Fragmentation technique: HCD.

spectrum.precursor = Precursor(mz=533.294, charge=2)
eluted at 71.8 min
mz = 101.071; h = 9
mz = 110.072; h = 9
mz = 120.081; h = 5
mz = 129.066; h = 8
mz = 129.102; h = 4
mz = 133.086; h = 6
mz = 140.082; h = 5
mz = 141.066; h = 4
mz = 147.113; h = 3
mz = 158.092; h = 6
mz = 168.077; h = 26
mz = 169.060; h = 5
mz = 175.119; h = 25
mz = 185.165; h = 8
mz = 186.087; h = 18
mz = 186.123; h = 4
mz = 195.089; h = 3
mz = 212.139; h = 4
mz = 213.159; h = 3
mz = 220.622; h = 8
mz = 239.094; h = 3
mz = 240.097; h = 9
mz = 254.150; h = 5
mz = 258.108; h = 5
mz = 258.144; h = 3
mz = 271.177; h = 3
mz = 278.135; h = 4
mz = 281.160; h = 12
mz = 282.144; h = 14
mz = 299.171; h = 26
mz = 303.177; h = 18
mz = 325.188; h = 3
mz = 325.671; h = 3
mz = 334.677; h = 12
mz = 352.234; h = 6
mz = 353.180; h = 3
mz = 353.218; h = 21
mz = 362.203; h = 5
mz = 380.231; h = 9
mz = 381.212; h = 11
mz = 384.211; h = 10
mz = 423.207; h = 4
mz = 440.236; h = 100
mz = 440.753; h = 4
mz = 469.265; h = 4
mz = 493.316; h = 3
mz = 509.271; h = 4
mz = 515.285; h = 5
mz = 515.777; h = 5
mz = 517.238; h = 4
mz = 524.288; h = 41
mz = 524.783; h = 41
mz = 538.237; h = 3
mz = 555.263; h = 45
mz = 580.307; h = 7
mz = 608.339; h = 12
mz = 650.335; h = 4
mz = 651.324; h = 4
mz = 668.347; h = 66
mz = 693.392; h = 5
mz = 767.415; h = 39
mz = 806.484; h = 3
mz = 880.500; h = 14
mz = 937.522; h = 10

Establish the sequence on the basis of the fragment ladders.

At charge 2+, a precursor m/z of 533.294 gives a neutral mass of 1064.573 Da.

y series, read from the C-terminus, starting from water plus a proton (19.018):
y1 175.119: +156.101 = R
y 303.177: +128.058 = a gap that may be Q, or A + G (this step gives no order)
y 440.236: +137.059 = H
y 555.263: +115.027 = D
y 668.347: +113.084 = L/I
y 767.415: +99.068 = V
y 880.500: +113.085 = L/I
y 937.522: +57.022 = G
The last y ion falls 128.06 short of MH+, which corresponds to Q

b series, N-terminal residue first, counted from a proton (1.007):
b2 186.087: +185.080 = a gap that may be A + N, or G + Q (this step gives no order)
b3 299.171: +113.084 = L/I

These steps get as far as QGLVLDH<gap 128.058>R, leaving the gaps open. L is written for L/I.

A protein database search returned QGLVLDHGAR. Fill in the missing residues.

- GA: calculated 128.059, observed 128.058
Total: 1064.573 Da calculated, 1064.573 Da from the precursor.

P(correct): 99%
Peak identities: a1 at 101.071, imm. H at 110.072, internal GA at 129.066, a2 at 158.092, b2-H2O at 168.077, b2-NH3 at 169.060, y1 at 175.119, internal LV-CO at 185.165, b2 at 186.087, internal HG at 195.089, internal LV at 213.159, a3 at 271.177, y5^2+ at 278.135, b3-H2O at 281.160, b3-NH3 at 282.144, b3 at 299.171, y3 at 303.177, y6-H2O^2+ at 325.671, y6^2+ at 334.677, b4-H2O at 380.231, b4-NH3 at 381.212, y7^2+ at 384.211, y4-NH3 at 423.207, y4 at 440.236, y8^2+ at 440.753, y9^2+ at 469.265, b5-H2O at 493.316, parent-H2O^2+ at 524.288, parent-NH3^2+ at 524.783, y5-NH3 at 538.237, y5 at 555.263, b6-H2O at 608.339, y6-H2O at 650.335, y6-NH3 at 651.324, y6 at 668.347, y7 at 767.415, y8 at 880.500, y9 at 937.522